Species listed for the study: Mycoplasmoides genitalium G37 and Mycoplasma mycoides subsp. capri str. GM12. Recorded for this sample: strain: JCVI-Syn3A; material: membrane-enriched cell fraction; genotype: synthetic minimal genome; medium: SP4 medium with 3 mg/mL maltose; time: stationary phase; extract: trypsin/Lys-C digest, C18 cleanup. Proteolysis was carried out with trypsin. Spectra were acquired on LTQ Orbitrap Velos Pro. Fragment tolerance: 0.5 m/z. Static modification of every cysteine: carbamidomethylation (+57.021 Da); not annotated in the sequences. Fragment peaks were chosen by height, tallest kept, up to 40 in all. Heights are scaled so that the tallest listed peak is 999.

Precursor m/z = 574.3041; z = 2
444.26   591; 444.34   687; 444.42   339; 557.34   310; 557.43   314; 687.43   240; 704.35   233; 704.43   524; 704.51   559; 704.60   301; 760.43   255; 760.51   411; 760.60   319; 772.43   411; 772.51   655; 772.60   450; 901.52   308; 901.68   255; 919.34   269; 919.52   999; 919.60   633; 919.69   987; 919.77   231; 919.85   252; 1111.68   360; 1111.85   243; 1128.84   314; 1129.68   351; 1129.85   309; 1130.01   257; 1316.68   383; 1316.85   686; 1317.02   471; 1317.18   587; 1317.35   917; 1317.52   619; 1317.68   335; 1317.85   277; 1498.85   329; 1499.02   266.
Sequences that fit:
* DLFTNLPEAK [90%]
Modifications: none; Elemental formula: C52H82N12O17; Theoretical neutral mass: 1146.5921 Da; Share of listed intensity explained: 22%; Protein match: UvrABC system protein A (uvrA, A0AAE2EHZ1); Protein positions: 716-725; Order not fixed by the main ion series: D1-L2, T4-N5, P7-K10
Peak labels: 444.34 is y4; 557.43 is y5; 687.43 is b6-NH3; 704.51 is b6; 772.51 is y7; 901.68 is y8-H2O; 919.52 is y8